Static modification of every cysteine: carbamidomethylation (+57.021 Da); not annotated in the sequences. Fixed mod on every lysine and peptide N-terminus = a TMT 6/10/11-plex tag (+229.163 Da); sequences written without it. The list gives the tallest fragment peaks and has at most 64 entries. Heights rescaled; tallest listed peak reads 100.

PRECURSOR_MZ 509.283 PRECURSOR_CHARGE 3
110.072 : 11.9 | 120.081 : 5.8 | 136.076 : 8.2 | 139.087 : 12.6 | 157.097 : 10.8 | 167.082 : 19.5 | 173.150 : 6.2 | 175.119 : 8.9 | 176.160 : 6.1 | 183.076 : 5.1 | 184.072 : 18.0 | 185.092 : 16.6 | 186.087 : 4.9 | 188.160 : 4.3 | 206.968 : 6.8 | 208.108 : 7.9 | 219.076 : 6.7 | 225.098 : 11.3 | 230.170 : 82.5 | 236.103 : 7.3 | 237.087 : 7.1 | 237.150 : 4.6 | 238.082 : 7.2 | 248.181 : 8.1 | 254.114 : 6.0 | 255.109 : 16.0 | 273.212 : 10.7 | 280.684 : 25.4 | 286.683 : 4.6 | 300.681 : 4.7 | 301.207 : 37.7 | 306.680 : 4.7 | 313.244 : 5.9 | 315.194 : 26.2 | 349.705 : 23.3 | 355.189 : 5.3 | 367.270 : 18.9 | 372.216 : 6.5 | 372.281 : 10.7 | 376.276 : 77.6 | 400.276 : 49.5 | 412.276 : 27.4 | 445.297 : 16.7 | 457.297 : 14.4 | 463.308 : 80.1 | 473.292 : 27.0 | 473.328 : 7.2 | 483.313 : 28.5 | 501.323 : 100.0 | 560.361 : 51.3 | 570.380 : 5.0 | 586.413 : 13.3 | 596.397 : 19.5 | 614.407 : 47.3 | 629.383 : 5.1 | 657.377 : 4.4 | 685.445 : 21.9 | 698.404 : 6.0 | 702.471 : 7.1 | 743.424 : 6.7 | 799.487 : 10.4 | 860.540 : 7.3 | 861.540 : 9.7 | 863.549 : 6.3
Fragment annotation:
mz,ion
157.097,int PS-CO
167.082,int PS-H2O
185.092,int PS
186.087,int AN
230.170,whole tag
273.212,a1
280.684,y3++
301.207,b1
315.194,y4-H3PO4++
372.216,y5-H3PO4++
372.281,a2
376.276,y1
400.276,b2
445.297,y2-H2O
463.308,y2
473.328,a3
483.313,b3-H2O
501.323,b3
560.361,y3
586.413,a4
596.397,b4-H2O
614.407,b4
629.383,y4-H3PO4
685.445,b5
743.424,y5-H3PO4
799.487,b6
Peptide: AVTIANS(+79.97)PSK, near certain
Modifications: phosphorylation on S7
Calculated mass: 1524.8319 Da
Matched intensity: 69%
Bond coverage: 9 of 9
From protein: Serum response factor-binding protein 1 (SRFBP1, Q8NEF9)
Residues: 197-206
Organism: Homo sapiens
Neutral mass: 1524.827 Da
Order taken from the database: none

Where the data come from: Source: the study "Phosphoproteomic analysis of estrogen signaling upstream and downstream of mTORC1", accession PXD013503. organism=Homo sapiens. Conditions of this sample: strain: MCF-7; material: cells; mixed conditions: estrogen; estrogen plus rapamycin. For these measurements the instrument was Q Exactive.